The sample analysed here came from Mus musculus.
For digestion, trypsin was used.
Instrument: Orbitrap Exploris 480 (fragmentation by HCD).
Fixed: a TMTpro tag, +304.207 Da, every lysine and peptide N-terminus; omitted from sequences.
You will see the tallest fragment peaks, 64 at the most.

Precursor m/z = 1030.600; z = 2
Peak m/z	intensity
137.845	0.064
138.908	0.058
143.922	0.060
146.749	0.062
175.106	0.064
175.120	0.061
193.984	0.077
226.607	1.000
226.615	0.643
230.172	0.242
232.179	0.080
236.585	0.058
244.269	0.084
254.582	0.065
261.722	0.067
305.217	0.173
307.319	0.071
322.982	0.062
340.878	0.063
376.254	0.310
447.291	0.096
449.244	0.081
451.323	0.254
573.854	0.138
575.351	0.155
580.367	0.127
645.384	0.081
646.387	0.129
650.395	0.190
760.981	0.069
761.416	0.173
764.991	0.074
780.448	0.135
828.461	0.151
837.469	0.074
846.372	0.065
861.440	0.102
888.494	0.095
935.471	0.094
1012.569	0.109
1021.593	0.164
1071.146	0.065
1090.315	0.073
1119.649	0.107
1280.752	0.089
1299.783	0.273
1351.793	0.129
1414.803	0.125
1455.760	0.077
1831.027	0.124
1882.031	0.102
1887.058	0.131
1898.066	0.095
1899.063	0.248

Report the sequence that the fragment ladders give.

A neutral mass of 2059.185 Da follows from the precursor at m/z 1030.600 with charge 2+.

y ions, from the C-terminus, starting at water plus a proton (19.018):
y1 451.323: +432.305 = K(+304.21)
y2 580.367: +129.044 = E
y4 780.448: +200.081 = tentatively A + E, or C + P, order unknown
y6 1299.783: +519.335 = tentatively K(+304.21) + S, order unknown
y7 1414.803: +115.020 = D
Delta (MH+ - last y): 645.39 = a gap of unknown composition

From a start of one proton (1.007), the b ions read from the N-terminal end:
b1 376.254: +375.247 = A with the terminal +304.21
b2 447.291: +71.037 = A
b3 575.351: +128.060 = Q
b4 646.387: +71.036 = A
b5 761.416: +115.029 = D
b7 1280.752: +519.336 = tentatively K(+304.21) + S, order unknown
b8 1351.793: +71.041 = A
The whole peptide (MH+ - H2O) lies 690.39 above the last b ion, matching a gap of unknown composition

Joining the ladders at b 1351.793 and y 580.367: 129.04 = E

Partial sequence: AAQAD[519.336]AEEK.

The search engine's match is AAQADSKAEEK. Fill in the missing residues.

519.336 Da is SK(+304.21), whose residues add up to 519.334.
The whole peptide comes to 2059.173 Da, against 2059.185 measured.

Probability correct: 0.99
Ions assigned:
305.22  intact tag
376.25  b1
447.29  b2
451.32  y1
575.35  b3
580.37  y2
646.39  b4
650.40  y6++
761.42  b5
780.45  y4
1021.59  p-H2O++
1280.75  b7
1299.78  y6
1351.79  b8
1414.80  y7